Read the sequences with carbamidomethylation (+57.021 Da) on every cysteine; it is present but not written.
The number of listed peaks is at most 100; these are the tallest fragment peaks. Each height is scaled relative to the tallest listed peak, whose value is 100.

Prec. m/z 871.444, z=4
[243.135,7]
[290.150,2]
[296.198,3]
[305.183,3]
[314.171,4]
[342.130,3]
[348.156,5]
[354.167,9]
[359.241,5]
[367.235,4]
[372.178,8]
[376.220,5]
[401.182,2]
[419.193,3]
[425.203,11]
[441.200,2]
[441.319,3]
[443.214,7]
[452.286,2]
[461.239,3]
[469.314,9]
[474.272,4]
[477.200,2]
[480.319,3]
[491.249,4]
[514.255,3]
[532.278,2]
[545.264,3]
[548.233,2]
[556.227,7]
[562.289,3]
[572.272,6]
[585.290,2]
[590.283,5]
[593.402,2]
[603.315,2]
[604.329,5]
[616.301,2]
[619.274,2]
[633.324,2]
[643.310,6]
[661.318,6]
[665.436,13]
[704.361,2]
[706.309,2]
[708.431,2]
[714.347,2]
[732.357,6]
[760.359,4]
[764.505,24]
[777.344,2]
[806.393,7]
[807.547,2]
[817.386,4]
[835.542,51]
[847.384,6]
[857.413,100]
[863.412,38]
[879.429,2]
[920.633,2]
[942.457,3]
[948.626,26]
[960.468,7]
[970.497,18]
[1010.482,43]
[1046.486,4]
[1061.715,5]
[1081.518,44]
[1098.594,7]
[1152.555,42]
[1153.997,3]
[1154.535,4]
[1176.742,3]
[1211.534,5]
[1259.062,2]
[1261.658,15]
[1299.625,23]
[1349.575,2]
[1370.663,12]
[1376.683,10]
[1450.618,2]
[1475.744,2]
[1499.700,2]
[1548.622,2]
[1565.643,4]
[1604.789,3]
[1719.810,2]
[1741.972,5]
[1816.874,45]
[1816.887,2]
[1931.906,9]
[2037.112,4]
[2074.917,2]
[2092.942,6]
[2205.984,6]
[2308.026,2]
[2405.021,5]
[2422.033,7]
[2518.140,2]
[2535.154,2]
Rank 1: KLNIPVVAILDTNCDPDEVDYKIPGNDDAIR [very strong]
PTMs: only the fixed ones
Chemical formula: C151H244N40O52S
Theoretical neutral mass: 3481.7399 Da
Explained intensity: 51%
Bonds covered: 21 of 30
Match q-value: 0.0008
Protein match: Small ribosomal subunit protein uS2 (rpsB, A0ABY3Z2H7)
Taxon: Streptomyces rimosus
Annotation: 359.241 [y3], 474.272 [y4], 760.359 [y7], 857.413 [y8], 970.497 [y9], 1098.594 [y10], 1261.658 [y11], 1376.683 [y12], 1475.744 [y13], 1604.789 [y14], 1719.810 [y15], 1816.874 [y16], 1931.906 [y17], 2205.984 [y19], 2422.033 [y21], 1211.534 [y21++], 2535.154 [y22], 469.314 [b4], 665.436 [b6], 764.505 [b7], 835.542 [b8], 948.626 [b9], 1061.715 [b10], 1176.742 [b11], 572.272 [y5-NH3], 2074.917 [y18-NH3], 2405.021 [y21-NH3], 1259.062 [y22-H2O++], 452.286 [b4-NH3], 441.319 [a4], 807.547 [a8], 920.633 [a9], 296.198 [PVV internal], 342.130 [PDE internal], 367.235 [PVVA internal], 441.200 [PDEV internal], 480.319 [PVVAI internal], 556.227 [PDEVD internal], 593.402 [PVVAIL internal]

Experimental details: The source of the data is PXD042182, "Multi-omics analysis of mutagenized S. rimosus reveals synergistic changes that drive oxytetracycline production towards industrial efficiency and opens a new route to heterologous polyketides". Biological source: Streptomyces rimosus subsp. rimosus. Conditions of this sample: material: cells. Proteolytic enzyme: trypsin. MS/MS acquired on Q Exactive HF. These are deconvoluted peaks, so an ion of higher charge, the precursor included, can appear at its 1+ m/z.